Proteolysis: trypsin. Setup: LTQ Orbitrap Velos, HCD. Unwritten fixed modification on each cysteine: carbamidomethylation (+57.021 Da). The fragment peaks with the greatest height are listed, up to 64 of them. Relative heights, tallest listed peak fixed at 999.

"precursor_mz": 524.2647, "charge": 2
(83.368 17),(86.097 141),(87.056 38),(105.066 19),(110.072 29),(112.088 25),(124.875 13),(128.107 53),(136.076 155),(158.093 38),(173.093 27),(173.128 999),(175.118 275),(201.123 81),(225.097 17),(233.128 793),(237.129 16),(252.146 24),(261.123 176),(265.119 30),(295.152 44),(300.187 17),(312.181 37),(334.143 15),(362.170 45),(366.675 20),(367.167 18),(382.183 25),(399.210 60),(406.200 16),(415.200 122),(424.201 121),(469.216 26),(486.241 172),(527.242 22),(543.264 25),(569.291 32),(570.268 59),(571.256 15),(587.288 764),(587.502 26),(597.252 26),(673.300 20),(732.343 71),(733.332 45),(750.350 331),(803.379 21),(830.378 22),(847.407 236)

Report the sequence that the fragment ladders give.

Precursor (2+) at m/z 524.2647: neutral mass 1046.515 Da.

y ladder as read from the C-terminus, with water plus a proton (19.018) as the base:
y1 175.118: +156.100 = R
y2 312.181: +137.063 = H
y3 399.210: +87.029 = S
y4 486.241: +87.031 = S
y5 587.288: +101.047 = T
y6 750.350: +163.062 = Y
y7 847.407: +97.057 = P
What is left from the last y ion to MH+: 200.12 = possibly L/I + S, or T + V

Combined: [200.12 Da]PYTSSHR. These steps give only the mass of each gap.

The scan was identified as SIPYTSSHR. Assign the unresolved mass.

The gap of 200.12 is SI, calculated 200.116.
Its calculated mass is 1046.515 Da, and the precursor gives 1046.515.

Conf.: 99%
Ion assignments: immonium L/I (86.097), immonium H (110.072), immonium R-NH3 (112.088), immonium Y (136.076), y1-NH3 (158.093), a2 (173.128), y1 (175.118), b2 (201.123), SH internal (225.097), PY-CO internal (233.128), PY internal (261.123), YT internal (265.119), y2-NH3 (295.152), y2 (312.181), PYT internal (362.170), y6-H2O²⁺ (366.675), y6-NH3²⁺ (367.167), y3-NH3 (382.183), y3 (399.210), y7-H2O²⁺ (415.200), y7²⁺ (424.201), y4-NH3 (469.216), y4 (486.241), y5-NH3 (570.268), y5 (587.288), y6-H2O (732.343), y6-NH3 (733.332), y6 (750.350), y7-NH3 (830.378), y7 (847.407)